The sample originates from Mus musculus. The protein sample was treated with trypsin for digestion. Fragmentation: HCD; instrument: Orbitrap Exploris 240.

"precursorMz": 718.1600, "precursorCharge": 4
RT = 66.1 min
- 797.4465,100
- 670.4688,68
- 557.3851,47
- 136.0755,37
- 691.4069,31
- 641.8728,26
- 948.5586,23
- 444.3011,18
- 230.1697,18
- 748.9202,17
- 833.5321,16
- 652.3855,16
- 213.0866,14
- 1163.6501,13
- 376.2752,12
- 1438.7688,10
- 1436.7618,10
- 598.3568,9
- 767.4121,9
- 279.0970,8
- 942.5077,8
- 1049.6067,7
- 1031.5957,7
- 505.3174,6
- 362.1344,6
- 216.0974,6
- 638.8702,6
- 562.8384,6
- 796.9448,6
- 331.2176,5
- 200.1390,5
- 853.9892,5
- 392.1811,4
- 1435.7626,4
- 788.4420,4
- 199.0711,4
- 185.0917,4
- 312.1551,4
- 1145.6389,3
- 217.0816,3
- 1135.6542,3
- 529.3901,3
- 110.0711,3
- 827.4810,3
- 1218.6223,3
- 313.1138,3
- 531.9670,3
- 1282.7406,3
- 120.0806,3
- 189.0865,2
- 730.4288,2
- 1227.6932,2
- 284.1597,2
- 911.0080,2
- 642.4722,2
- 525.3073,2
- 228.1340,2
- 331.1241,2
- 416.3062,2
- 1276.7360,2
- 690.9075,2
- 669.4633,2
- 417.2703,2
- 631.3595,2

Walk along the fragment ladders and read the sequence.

Converting the precursor at m/z 718.1600 (4+) to neutral mass gives 2868.611 Da.

y ladder, starting at 19.018 for water plus a proton, read from the C-terminus:
y1 376.2752: +357.2574 = K(+229.16)
y2 505.3174: +129.0422 = E
y3 652.3855: +147.0681 = F
y4 767.4121: +115.0266 = D
y ion 1282.7406: +515.3285 = an unresolved gap
The whole peptide (MH+) lies 1586.88 above the last y ion, matching an unresolved gap

b series | from N-terminus | start H+ (1.007):
b1 331.2176: +330.2103 = T with the terminal +229.16
b2 444.3011: +113.0835 = L/I
b3 557.3851: +113.0840 = L/I
b4 670.4688: +113.0837 = L/I
b5 833.5321: +163.0633 = Y
b6 948.5586: +115.0265 = D
b7 1049.6067: +101.0481 = T
b8 1163.6501: +114.0434 = N
b9 1276.7360: +113.0859 = L/I

Across the two ladders, b 1276.7360 to the complement of y 1282.7406: 311.15 = an unresolved gap

What the steps support is [TMT6plex]-TLLLYDTNL[311.15][515.3285]DFEK[TMT6plex]; they leave the rest open. Any L could be I.

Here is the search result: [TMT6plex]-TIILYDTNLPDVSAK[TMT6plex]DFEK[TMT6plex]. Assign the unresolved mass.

311.15 = PDV (calculated 311.148)
515.3285 = SAK[TMT6plex] (calculated 515.327)
Total: 2868.609 Da calculated, 2868.611 Da from the precursor.

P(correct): 0.99
Peak labels: immonium F = 120.08, immonium Y = 136.08, PD-CO internal = 185.09, DT-CO internal = 189.09, DT-H2O internal = 199.07, NL-CO internal = 200.14, PD internal = 213.09, TN internal = 216.10, DT internal = 217.08, NL internal = 228.13, whole tag = 230.17, YD internal = 279.10, PDV internal = 312.16, DTN-H2O internal = 313.11, DTN internal = 331.12, b1 = 331.22, y1 = 376.28, LYD internal = 392.18, a2 = 416.31, b2 = 444.30, y2 = 505.32, a3 = 529.39, y10^3+ = 531.97, b3 = 557.39, y5^2+ = 562.84, y6^2+ = 598.36, SAK[TMT6plex]D internal = 631.36, y7^2+ = 641.87, a4 = 642.47, y3 = 652.39, b4 = 670.47, y8^2+ = 691.41, y9^2+ = 748.92, y4 = 767.41, y10-H2O^2+ = 788.44, y10^2+ = 797.45, PDVSAK[TMT6plex] internal = 827.48, b5 = 833.53, y11^2+ = 853.99, y12^2+ = 911.01, b6 = 948.56, b7-H2O = 1031.60, b7 = 1049.61, a8 = 1135.65, b8-H2O = 1145.64, b8 = 1163.65, b9 = 1276.74, y7 = 1282.74